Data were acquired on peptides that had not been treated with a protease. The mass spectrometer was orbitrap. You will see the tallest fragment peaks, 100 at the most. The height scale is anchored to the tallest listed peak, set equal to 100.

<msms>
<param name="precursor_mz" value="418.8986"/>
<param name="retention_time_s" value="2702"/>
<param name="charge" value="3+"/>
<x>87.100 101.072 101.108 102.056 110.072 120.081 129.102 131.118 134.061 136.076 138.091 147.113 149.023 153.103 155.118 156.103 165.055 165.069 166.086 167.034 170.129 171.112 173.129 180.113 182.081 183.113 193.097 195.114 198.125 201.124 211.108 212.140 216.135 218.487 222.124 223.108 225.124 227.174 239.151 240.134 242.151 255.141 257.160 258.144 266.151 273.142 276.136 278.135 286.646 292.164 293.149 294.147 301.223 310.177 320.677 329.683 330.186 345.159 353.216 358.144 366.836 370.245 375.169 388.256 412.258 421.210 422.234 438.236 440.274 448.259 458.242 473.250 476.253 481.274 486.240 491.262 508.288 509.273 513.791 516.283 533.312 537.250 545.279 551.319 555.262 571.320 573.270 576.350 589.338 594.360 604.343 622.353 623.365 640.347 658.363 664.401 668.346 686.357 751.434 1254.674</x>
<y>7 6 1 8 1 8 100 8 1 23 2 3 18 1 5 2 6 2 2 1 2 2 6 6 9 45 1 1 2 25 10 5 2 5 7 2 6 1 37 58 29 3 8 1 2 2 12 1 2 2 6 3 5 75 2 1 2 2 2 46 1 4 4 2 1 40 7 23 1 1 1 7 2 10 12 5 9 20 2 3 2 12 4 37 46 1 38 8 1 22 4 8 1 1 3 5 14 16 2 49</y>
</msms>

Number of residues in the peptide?
10 residues long.

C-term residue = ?
Tyrosine, written Y.

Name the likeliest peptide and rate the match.
EVM(+15.99)KSIIQKY - 0.99

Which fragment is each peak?
101.072 immonium Q; 101.108 immonium K; 102.056 a1; 136.076 immonium Y; 182.081 y1; 201.124 a2; 211.108 b2-H2O; 292.164 y2-H2O; 293.149 y2-NH3; 310.177 y2; 358.144 b3-H2O; 370.245 int(IQK); 421.210 y3-NH3; 438.236 y3; 440.274 y7^2; 473.250 b8^2; 476.253 int(M(+15.99)KSI); 486.240 b4-H2O; 513.791 y8^2; 533.312 y4-H2O; 551.319 y4; 573.270 b5-H2O; 664.401 y5; 686.357 b6-H2O; 751.434 y6; 1254.674 parent

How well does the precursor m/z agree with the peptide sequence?
That is an error of +4.0 ppm, since the calculated m/z is 418.8969.

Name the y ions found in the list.
y1, y2, y3, y4, y5, y6, y7 and y8.

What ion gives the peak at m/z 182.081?
m/z 182.081 is labelled y1, which refers to the last residue (Y), charge 1+.

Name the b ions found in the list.
b8.